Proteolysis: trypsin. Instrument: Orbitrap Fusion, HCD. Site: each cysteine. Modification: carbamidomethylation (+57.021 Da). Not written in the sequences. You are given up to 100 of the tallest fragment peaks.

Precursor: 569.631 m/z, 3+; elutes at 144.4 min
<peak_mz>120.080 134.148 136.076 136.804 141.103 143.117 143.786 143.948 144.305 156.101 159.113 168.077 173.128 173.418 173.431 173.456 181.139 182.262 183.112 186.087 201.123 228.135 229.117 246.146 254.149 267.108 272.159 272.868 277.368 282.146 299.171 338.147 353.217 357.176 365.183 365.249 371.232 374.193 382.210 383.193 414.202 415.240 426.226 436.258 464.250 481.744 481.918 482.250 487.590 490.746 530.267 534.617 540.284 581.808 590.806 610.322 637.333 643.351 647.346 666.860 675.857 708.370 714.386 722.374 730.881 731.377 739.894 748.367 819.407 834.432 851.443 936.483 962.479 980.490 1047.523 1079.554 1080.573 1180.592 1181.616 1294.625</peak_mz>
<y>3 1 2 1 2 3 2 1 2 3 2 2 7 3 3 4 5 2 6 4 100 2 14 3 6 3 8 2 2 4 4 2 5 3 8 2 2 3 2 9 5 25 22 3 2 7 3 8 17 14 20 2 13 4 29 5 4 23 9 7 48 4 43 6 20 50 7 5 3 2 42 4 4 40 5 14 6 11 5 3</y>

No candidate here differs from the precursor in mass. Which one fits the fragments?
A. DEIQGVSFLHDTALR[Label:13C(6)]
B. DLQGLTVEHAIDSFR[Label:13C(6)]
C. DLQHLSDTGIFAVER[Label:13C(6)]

Choose B, DLQGLTVEHAIDSFR[Label:13C(6)].

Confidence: 0.99
Assignments:
120.080 → immonium F
181.139 → y1
186.087 → internal-QG
201.123 → a2
229.117 → b2
254.149 → internal-GLT-H2O
267.108 → internal-EH
272.159 → internal-GLT
299.171 → internal-LQG
338.147 → internal-EHA
357.176 → b3
414.202 → b4
415.240 → y3
426.226 → y7^2+
481.744 → y8-H2O^2+
482.250 → y8-H2O^2+ 13C
490.746 → y8^2+
530.267 → y4
540.284 → y9^2+
581.808 → y10-H2O^2+
590.806 → y10^2+
610.322 → b6-H2O
643.351 → y5
647.346 → y11^2+
666.860 → y12-H2O^2+
675.857 → y12^2+
714.386 → y6
730.881 → y13-H2O^2+
731.377 → y13-NH3^2+
739.894 → y13^2+
851.443 → y7
962.479 → y8-H2O
980.490 → y8
1047.523 → b10-NH3
1079.554 → y9
1180.592 → y10